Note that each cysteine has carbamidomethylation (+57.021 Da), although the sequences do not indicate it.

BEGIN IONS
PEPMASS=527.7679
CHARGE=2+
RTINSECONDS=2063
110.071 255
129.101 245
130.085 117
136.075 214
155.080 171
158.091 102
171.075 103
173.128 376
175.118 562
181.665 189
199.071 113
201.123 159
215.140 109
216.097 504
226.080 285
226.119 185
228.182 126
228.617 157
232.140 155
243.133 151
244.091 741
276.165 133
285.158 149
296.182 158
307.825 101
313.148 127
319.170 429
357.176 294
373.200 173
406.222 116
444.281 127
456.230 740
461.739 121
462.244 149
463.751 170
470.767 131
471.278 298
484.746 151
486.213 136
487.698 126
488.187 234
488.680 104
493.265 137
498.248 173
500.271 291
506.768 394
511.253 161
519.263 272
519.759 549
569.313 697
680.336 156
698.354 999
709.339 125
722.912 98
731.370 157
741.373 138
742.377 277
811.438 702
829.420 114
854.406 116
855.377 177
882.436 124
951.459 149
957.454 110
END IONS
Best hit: NELELHSGR
ID confidence: firm, 99%
Calculated monoisotopic mass: 1053.5203 Da
Backbone bonds with an ion: 7 of 8
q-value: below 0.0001
Taxon: Mycobacterium tuberculosis
Observed mass: 1053.521 Da
Assigned peaks:
175.118 y1
232.140 y2
319.170 y3
456.230 y4
228.617 y4++
569.313 y5
285.158 y5++
698.354 y6
811.438 y7
406.222 y7++
244.091 b2
357.176 b3
486.213 b4
158.091 y1-NH3
680.336 y6-H2O
461.739 y8-H2O++
226.080 b2-H2O
216.097 a2
243.133 int(EL)
110.071 immonium H

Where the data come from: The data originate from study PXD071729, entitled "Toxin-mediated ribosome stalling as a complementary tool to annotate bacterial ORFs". The sample analysed here came from Mycobacterium tuberculosis H37Rv. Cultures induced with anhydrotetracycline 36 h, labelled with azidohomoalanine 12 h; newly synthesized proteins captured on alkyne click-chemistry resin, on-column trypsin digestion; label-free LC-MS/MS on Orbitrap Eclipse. enzyme=trypsin. Acquisition was done on Orbitrap Eclipse.